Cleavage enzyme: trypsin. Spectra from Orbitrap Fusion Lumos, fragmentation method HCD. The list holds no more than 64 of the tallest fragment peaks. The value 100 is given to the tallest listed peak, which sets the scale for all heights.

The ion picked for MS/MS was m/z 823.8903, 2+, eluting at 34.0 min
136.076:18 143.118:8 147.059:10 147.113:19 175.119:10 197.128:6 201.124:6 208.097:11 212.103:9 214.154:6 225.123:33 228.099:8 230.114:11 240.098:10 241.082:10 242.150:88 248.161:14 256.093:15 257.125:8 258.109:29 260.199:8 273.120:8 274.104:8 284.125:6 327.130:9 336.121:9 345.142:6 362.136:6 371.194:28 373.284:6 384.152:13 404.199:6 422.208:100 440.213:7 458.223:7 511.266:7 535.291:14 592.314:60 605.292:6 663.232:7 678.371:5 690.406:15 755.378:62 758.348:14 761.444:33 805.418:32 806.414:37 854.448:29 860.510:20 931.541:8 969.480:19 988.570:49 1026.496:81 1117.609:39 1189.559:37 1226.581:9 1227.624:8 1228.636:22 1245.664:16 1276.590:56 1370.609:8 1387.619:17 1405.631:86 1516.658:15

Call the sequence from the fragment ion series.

The neutral mass is 1645.766 Da for the 2+ precursor at m/z 823.8903.

y ladder (C-terminus first), start = water + proton (19.018):
y1 147.113: +128.095 = K
y2 248.161: +101.048 = T
y 422.208: +174.047 = maybe S + S
y 535.291: +113.083 = L/I
y 592.314: +57.023 = G
y 755.378: +163.064 = Y
y 854.448: +99.070 = V
y 969.480: +115.032 = D
y 1026.496: +57.016 = G
y 1189.559: +163.063 = Y
y 1276.590: +87.031 = S
y 1405.631: +129.041 = E
Step from the last y ion to MH+: 241.14 = tentatively L/I + Q, order unknown

Reading from the N-terminal end, the b series starts at a proton (1.007):
b2 242.150: +241.143 = tentatively L/I + Q, order unknown
b3 371.194: +129.044 = E
b4 458.223: +87.029 = S

Result: [241.143]ESYGDVYGL[174.047]TK, incomplete where a mass is shown. I and L are not distinguished.

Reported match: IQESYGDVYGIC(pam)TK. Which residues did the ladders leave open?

241.143 = IQ (calculated 241.143)
174.047 = C(pam) (calculated 174.046)
Calculated mass 1645.766 Da; observed 1645.766 Da.

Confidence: 90%
Interpreted peaks:
147.11 y(1)
248.16 y(2)
422.21 y(3)
535.29 y(4)
592.31 y(5)
755.38 y(6)
854.45 y(7)
969.48 y(8)
1026.50 y(9)
1189.56 y(10)
1276.59 y(11)
1405.63 y(12)
242.15 b(2)
371.19 b(3)
458.22 b(4)
404.20 y(3)-H2O
1387.62 y(12)-H2O
1516.66 y(13)-NH3
758.35 y(13)-H2O 2+
225.12 b(2)-NH3
440.21 b(4)-H2O
214.15 a(2)
230.11 int QE-CO
240.10 int QE-H2O
258.11 int QE
327.13 int QES-H2O
336.12 int YGD
345.14 int QES
136.08 Imm-Y